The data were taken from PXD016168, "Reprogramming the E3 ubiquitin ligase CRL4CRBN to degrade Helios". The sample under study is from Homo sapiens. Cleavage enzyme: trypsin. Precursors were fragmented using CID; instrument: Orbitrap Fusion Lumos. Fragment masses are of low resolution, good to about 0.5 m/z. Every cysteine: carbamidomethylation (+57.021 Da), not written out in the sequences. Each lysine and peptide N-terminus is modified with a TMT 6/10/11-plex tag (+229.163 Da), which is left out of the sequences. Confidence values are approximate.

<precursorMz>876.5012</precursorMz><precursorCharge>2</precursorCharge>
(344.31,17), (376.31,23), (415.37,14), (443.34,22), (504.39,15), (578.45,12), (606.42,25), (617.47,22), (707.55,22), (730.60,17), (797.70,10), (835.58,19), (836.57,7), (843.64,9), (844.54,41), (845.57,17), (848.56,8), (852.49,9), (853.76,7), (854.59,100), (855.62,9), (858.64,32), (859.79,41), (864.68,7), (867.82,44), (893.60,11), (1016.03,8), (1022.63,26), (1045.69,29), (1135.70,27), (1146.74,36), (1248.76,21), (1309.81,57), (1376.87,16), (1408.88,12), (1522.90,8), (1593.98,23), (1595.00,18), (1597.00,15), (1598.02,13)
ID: NVYTGEEILQK
Chance of being right: 99%
Chemical formula: C73[13C]8H132N16[15N]2O24; Precursor mass error: +0.4 ppm; Share of listed intensity explained: 58%; Bond coverage: 9 of 10; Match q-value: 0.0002; Protein: Vascular endothelial growth factor receptor 1 (FLT1, P17948); Protein positions: 640-650; Species: Homo sapiens; Measured neutral mass: 1750.988 Da; Residues whose order the peaks leave open: G5-E6
Matched peaks:
(344.31,17) (b1), (376.31,23) (y1), (415.37,14) (a2), (443.34,22) (b2), (504.39,15) (y2), (578.45,12) (a3), (606.42,25) (b3), (617.47,22) (y3), (707.55,22) (b4), (730.60,17) (y4), (797.70,10) (unknown), (835.58,19) (unknown), (836.57,7) (unknown), (843.64,9) (unknown), (844.54,41) (unknown), (845.57,17) (unknown), (848.56,8) (unknown), (852.49,9) (unknown), (853.76,7) (unknown), (854.59,100) (unknown), (855.62,9) (unknown), (858.64,32) (unknown), (859.79,41) (y5), (864.68,7) (unknown), (867.82,44) (prec-H2O^2), (893.60,11) (b6), (1016.03,8) (unknown), (1022.63,26) (b7), (1045.69,29) (y7), (1135.70,27) (b8), (1146.74,36) (y8), (1248.76,21) (b9), (1309.81,57) (y9), (1376.87,16) (b10), (1408.88,12) (y10), (1522.90,8) (unknown), (1593.98,23) (unknown), (1595.00,18) (unknown), (1597.00,15) (unknown), (1598.02,13) (unknown)